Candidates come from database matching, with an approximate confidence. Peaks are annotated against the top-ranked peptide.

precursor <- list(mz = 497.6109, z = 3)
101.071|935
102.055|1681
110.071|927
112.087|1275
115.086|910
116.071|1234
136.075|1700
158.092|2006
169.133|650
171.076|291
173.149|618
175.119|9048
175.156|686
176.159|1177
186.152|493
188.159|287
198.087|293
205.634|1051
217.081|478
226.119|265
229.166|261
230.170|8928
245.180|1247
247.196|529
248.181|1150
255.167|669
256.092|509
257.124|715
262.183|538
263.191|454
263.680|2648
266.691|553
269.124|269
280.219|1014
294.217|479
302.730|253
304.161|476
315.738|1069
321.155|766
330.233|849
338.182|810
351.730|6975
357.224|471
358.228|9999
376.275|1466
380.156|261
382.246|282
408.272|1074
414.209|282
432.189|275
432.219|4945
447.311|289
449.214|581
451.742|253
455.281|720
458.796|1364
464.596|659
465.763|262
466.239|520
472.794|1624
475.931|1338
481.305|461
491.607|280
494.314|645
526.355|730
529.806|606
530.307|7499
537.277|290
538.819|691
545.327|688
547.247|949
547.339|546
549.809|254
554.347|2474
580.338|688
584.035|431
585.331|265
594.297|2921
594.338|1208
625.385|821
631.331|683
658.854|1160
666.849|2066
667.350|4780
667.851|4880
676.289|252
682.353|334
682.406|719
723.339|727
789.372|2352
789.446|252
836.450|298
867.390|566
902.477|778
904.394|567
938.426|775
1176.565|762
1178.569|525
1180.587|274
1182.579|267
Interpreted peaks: {"175.119": "y1", "304.161": "y2", "432.219": "y3", "547.247": "y4", "676.289": "y5", "789.372": "y6", "904.394": "y7", "294.217": "b1++", "351.730": "b2++", "408.272": "b3++", "472.794": "b4++", "530.307": "b5++", "594.338": "b6++", "658.854": "b7++", "158.092": "y1-NH3", "414.209": "y3-H2O", "585.331": "b6-H2O++", "491.607": "precursor-H2O+++", "101.071": "immonium Q", "102.055": "immonium E", "112.087": "immonium R-NH3", "230.170": "whole tag"}
Leading candidate: [TMT6plex]-K[TMT6plex]DLEDQER (99%)
Error: -2.2 ppm
Cleavages seen: 7 of 7
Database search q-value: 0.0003
From protein: DNA polymerase delta catalytic subunit (Pold1, P52431)
Location: 1085-1092
Order not fixed by the main ion series: none

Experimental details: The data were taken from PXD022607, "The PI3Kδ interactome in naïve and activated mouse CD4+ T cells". Derived from Mus musculus. Streptavidin pull-down of p110δ-AviTag or control from lysates; in-gel trypsin digestion; TMT10plex labelling; high-pH reversed-phase fractionation; nLC-MS/MS on Q Exactive Plus with HCD. The sample: material: CD4+ T cell blasts; extract: streptavidin affinity purification; mixed: p110δ-AviTag vs control pull-down, unstimulated vs TCR-stimulated. The digestion used trypsin. Which instrument and fragmentation? Q Exactive Plus and HCD.